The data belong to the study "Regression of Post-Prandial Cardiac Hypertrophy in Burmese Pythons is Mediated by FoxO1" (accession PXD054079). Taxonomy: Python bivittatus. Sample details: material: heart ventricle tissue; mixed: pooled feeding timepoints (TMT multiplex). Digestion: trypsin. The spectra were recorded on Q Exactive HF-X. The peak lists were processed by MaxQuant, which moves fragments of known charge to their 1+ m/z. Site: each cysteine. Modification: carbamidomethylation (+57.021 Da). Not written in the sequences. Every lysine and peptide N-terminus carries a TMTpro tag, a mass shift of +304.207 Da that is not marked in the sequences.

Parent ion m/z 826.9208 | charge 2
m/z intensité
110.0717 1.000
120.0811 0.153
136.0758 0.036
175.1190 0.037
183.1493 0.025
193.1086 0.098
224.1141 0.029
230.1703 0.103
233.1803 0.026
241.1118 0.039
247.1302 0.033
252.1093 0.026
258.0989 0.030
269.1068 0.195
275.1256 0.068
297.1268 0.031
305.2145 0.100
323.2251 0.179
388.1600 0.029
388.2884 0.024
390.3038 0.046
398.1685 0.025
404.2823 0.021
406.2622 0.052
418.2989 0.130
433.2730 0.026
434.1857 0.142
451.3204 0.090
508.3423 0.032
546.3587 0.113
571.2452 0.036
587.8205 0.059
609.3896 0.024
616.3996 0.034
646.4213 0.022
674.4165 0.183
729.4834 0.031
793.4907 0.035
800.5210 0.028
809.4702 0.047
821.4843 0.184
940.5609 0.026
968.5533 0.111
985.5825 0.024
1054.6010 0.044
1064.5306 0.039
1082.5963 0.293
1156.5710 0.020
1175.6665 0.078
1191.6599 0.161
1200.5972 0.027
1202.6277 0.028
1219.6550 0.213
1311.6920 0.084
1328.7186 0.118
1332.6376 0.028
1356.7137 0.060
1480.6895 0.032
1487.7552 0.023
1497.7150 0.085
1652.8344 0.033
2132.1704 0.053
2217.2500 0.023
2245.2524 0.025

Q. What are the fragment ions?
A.
m/z 110.0717: Imm-H
m/z 120.0811: Imm-F
m/z 224.1141: int NH-28
m/z 241.1118: int HM-28
m/z 247.1302: int HH-28
m/z 252.1093: int NH
m/z 269.1068: int HM
m/z 275.1256: int HH
m/z 297.1268: y2
m/z 305.2145: cleaved tag
m/z 390.3038: a1
m/z 418.2989: b1
m/z 434.1857: y3
m/z 546.3587: b2
m/z 571.2452: y4
m/z 646.4213: a3
m/z 674.4165: b3
m/z 793.4907: a4
m/z 821.4843: b4
m/z 940.5609: a5
m/z 968.5533: b5
m/z 1054.6010: a6
m/z 1082.5963: b6
m/z 1191.6599: a7
m/z 1202.6277: b7-17
m/z 1219.6550: b7
m/z 1328.7186: a8
m/z 1356.7137: b8
m/z 1487.7552: b9
m/z 1652.8344: parent

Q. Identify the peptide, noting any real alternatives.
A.
1. LQQFFNHHMF 99%